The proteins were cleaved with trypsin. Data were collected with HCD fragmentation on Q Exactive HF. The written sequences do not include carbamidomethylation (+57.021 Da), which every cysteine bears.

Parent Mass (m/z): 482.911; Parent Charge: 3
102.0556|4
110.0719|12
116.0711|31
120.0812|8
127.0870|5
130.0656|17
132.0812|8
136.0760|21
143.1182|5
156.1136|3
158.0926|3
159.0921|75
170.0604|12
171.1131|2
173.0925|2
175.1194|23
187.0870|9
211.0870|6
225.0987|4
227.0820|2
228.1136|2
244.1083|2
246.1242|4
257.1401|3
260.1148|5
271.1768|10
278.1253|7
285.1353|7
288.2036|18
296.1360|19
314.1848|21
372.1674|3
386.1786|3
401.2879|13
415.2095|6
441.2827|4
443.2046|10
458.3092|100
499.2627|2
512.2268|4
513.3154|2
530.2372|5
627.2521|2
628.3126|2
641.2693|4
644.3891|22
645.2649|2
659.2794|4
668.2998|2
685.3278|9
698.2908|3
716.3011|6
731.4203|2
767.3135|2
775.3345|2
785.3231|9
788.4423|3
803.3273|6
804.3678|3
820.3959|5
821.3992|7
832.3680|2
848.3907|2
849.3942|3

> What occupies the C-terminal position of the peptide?
R (arginine).

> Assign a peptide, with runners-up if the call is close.
ASHFSEGSWGIIR
Confidence: 99%
Could also be: none

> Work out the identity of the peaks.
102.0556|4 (imm E)
110.0719|12 (imm H)
116.0711|31 (none)
120.0812|8 (imm F)
127.0870|5 (none)
130.0656|17 (none)
132.0812|8 (none)
136.0760|21 (none)
143.1182|5 (GI-CO internal)
156.1136|3 (none)
158.0926|3 (y1-NH3)
159.0921|75 (imm W)
170.0604|12 (none)
171.1131|2 (GI internal)
173.0925|2 (none)
175.1194|23 (y1)
187.0870|9 (none)
211.0870|6 (none)
225.0987|4 (SH internal)
227.0820|2 (none)
228.1136|2 (none)
244.1083|2 (WG internal)
246.1242|4 (none)
257.1401|3 (HF-CO internal)
260.1148|5 (none)
271.1768|10 (y2-NH3)
278.1253|7 (b3-H2O)
285.1353|7 (HF internal)
288.2036|18 (y2)
296.1360|19 (b3)
314.1848|21 (y5-NH3^2)
372.1674|3 (SHF internal)
386.1786|3 (none)
401.2879|13 (y3)
415.2095|6 (a4)
441.2827|4 (y4-NH3)
443.2046|10 (b4)
458.3092|100 (y4)
499.2627|2 (none)
512.2268|4 (b5-H2O)
513.3154|2 (none)
530.2372|5 (b5)
627.2521|2 (none)
628.3126|2 (none)
641.2693|4 (b6-H2O)
644.3891|22 (y5)
645.2649|2 (none)
659.2794|4 (b6)
668.2998|2 (none)
685.3278|9 (none)
698.2908|3 (b7-H2O)
716.3011|6 (b7)
731.4203|2 (y6)
767.3135|2 (none)
775.3345|2 (a8)
785.3231|9 (b8-H2O)
788.4423|3 (y7)
803.3273|6 (b8)
804.3678|3 (none)
820.3959|5 (none)
821.3992|7 (none)
832.3680|2 (none)
848.3907|2 (none)
849.3942|3 (none)

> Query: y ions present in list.
y1, y2, y3, y4, y5, y6 and y7.

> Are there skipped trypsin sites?
No site was missed.

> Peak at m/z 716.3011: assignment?
The peak at m/z 716.3011 is b7: the first 7 residues (ASHFSEG), charge 1+.

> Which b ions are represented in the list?
b3, b4, b5, b6, b7 and b8.